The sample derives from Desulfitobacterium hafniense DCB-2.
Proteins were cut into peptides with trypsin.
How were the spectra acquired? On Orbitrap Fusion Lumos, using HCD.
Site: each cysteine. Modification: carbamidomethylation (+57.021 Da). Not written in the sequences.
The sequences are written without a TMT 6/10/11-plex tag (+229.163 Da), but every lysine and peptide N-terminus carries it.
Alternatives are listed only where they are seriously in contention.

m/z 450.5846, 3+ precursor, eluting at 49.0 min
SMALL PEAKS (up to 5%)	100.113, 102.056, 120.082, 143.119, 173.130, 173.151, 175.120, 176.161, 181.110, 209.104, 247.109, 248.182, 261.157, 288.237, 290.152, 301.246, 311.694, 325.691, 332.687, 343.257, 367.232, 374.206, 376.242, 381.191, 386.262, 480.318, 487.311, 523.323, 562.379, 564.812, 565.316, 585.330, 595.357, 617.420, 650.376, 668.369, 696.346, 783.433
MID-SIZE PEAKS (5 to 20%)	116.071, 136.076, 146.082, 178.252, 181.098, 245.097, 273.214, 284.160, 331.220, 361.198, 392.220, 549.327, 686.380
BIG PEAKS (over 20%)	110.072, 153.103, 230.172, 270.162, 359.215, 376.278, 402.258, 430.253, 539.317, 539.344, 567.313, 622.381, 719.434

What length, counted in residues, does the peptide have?
Residue count: 7.

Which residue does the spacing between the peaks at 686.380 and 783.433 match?
The step is 97.053; proline (P) has residue mass 97.053 and matches it.

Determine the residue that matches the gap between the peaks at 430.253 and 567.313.
gap=137.060; residue=histidine (H); residue mass=137.059

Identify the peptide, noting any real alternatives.
EAHPM(ox)YK (0.99)

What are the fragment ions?
102.056  imm. E
110.072  imm. H
136.076  imm. Y
181.110  int(AH-CO)
209.104  int(AH)
230.172  tag ion
245.097  int(PM(ox))
284.160  b_3 2+
331.220  a_1
332.687  b_4 2+
359.215  b_1
376.278  y_1
392.220  y_4 2+
402.258  a_2
430.253  b_2
539.317  a_3
539.344  y_2
567.313  b_3
622.381  y_3-CH4SO
668.369  y_3-H2O
686.380  y_3
719.434  y_4-CH4SO
783.433  y_4

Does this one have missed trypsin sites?
Count: 0.

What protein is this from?
Cephalosporin hydroxylase (Dhaf_4184, B8FTV0), residues 123 to 129.

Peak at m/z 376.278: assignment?
The identity of the m/z 376.278 peak is y_1: the last residue (K), charge 1+.